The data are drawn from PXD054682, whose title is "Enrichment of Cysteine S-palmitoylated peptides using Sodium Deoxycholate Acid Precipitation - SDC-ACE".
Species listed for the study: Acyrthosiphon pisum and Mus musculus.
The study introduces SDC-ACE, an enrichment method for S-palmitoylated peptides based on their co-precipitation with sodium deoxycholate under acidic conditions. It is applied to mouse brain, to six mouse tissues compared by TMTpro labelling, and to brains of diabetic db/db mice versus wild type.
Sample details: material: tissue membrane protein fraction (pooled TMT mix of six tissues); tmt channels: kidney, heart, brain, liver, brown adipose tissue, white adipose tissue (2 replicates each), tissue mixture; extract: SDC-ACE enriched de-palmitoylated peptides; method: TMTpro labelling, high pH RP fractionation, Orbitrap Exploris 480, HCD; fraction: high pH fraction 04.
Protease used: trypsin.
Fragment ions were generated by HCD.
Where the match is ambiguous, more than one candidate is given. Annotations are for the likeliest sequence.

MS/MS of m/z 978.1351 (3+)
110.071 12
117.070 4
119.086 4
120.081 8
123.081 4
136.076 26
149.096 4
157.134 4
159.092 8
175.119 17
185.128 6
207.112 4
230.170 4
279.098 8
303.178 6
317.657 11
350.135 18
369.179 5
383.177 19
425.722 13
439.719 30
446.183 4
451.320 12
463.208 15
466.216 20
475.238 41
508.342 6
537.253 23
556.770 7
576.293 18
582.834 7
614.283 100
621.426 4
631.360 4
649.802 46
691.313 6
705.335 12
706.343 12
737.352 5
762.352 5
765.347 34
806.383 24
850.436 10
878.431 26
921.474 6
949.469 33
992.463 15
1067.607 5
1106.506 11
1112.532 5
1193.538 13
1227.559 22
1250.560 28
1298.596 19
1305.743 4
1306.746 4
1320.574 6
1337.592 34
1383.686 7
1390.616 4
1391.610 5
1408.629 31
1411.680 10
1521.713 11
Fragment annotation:
175.119 → y1
303.178 → y2
463.208 → y3
576.293 → y4
705.335 → y5
806.383 → y6
992.463 → y7
1106.506 → y8
1193.538 → y9
1250.560 → y10
1337.592 → y11
1408.629 → y12
1521.713 → y13
466.216 → b4
537.253 → b5
317.657 → b6++
765.347 → b7
383.177 → b7++
878.431 → b8
439.719 → b8++
949.469 → b9
475.238 → b9++
1112.532 → b10
556.770 → b10++
1227.559 → b11
614.283 → b11++
1298.596 → b12
649.802 → b12++
1411.680 → b13
706.343 → b13++
446.183 → y3-NH3
1320.574 → y11-NH3
1390.616 → y12-H2O
1391.610 → y12-NH3
737.352 → a7
850.436 → a8
921.474 → a9
1383.686 → a13
157.134 → int(IA-CO)
185.128 → int(IA)
279.098 → int(YD)
350.135 → int(AYD)
691.313 → int(PMIAYD)
110.071 → immonium H
136.076 → immonium Y
159.092 → immonium W
Putative IDs: {"RGHDAPMIAYDALLASGSNWTELC[+57.0215]QR": "99%"}
Modifications: carbamidomethylation on C24; Calculated monoisotopic mass: 2931.3756 Da; Error: +2.7 ppm; Bond coverage: 22 of 25; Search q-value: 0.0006; Protein match: Inactive ADP-ribosyltransferase ARH2 (Adprhl1, Q8BGK2); Taxon: Mus musculus